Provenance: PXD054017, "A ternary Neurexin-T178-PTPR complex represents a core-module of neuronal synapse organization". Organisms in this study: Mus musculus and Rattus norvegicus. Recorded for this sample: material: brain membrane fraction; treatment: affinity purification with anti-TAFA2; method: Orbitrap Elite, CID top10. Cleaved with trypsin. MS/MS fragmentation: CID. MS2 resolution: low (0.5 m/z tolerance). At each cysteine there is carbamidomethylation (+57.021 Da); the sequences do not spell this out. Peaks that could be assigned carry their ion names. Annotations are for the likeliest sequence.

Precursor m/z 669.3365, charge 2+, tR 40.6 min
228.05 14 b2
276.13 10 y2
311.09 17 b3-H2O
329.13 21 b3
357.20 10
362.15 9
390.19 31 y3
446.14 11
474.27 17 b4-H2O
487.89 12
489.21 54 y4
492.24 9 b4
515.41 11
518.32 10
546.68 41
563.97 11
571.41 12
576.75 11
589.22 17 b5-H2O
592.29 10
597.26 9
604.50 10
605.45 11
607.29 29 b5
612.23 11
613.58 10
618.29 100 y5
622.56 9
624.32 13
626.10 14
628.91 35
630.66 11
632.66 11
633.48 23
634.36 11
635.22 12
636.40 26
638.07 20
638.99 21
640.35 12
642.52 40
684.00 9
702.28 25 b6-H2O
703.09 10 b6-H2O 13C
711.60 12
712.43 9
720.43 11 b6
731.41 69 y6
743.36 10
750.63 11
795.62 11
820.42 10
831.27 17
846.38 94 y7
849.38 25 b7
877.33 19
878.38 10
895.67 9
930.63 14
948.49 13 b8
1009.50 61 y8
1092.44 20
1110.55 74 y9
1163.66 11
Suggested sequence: K(+27.99)ATYDIEVNTR
Reliability: 0.85
Runners-up: none in contention
Chemical formula: C57H92N16O21 | Bonds covered: 8 of 10 | Measured neutral mass: 1336.658 Da | Residues whose order the peaks leave open: K1-A2, T10-R11